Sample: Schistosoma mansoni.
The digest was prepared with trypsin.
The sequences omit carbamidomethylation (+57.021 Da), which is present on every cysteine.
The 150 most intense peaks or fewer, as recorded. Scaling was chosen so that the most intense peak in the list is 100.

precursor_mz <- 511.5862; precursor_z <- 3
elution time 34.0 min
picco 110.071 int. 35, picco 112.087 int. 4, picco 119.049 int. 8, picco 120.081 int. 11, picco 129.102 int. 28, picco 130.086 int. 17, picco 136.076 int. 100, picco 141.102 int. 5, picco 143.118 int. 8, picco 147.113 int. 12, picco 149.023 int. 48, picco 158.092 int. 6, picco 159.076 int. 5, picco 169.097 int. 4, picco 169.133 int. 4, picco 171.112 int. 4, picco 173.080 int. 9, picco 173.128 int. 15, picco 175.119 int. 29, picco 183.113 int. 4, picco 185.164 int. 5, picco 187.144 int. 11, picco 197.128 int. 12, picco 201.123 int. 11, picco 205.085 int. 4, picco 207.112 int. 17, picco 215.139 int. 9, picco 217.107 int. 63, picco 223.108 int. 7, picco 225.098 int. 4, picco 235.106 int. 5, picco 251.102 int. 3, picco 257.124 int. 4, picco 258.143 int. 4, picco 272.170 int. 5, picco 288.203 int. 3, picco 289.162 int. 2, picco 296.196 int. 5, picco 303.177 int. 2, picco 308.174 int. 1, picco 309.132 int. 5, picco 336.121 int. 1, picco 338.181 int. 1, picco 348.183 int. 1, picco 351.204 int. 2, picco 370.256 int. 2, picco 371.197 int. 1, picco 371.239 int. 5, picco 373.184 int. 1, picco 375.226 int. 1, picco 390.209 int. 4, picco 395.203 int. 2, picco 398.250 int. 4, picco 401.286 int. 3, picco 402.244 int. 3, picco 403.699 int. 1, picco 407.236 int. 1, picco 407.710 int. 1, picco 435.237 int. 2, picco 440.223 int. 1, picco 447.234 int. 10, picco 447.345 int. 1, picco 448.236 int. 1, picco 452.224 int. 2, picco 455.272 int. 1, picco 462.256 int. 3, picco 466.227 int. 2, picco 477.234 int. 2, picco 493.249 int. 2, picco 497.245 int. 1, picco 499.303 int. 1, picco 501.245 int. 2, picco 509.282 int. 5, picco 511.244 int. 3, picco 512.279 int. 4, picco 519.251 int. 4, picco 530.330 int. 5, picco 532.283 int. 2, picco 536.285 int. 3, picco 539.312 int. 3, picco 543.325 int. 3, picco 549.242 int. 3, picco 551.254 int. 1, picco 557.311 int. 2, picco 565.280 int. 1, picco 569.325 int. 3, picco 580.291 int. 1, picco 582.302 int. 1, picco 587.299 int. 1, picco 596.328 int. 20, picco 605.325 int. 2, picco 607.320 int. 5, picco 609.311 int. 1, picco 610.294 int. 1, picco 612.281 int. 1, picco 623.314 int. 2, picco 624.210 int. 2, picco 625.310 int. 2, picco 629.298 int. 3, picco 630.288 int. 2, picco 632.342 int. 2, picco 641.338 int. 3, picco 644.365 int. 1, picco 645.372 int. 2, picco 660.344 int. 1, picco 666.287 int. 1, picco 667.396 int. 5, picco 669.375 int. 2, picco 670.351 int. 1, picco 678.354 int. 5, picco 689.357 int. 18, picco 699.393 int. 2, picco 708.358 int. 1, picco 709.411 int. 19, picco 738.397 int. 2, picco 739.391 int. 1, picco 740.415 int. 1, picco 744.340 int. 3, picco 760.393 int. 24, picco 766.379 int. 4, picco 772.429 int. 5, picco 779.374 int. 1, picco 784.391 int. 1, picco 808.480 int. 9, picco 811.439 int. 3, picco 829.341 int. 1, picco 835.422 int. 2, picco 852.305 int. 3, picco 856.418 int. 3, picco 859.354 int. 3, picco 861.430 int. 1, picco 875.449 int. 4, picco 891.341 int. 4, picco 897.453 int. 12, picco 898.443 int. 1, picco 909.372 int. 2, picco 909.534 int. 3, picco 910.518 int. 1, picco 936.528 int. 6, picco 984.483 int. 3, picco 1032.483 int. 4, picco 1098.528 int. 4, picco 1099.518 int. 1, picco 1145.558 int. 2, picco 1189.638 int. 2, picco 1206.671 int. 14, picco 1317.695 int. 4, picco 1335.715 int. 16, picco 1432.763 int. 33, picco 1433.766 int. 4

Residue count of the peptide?
Residue count: 14.

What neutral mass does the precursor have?
1531.737 Da, i.e. (m/z − 1.00728) × 3.

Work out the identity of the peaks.
136.076: imm Y, 110.071: imm H, 175.119: y1, 760.393: y7, 689.357: y6, 207.112: a2, 897.453: y8, 158.092: y1-NH3, 235.106: b2, 1098.528: y10, 519.251: y4, 112.087: imm R-NH3, 390.209: y3, 984.483: y9, 452.224: internal LNSH, 501.245: y4-H2O, 373.184: y3-NH3, 440.223: y8-H2O++

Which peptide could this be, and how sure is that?
- YASLNSHAGIEQSR	near certain
Another precursor seems to contribute: VPENRPTAHELLR (3+), giving 197.128: b2, 288.203: y2, 401.286: y3, 530.330: y4, 936.528: y8, 1206.671: y10, 1335.715: y11, 1432.763: y12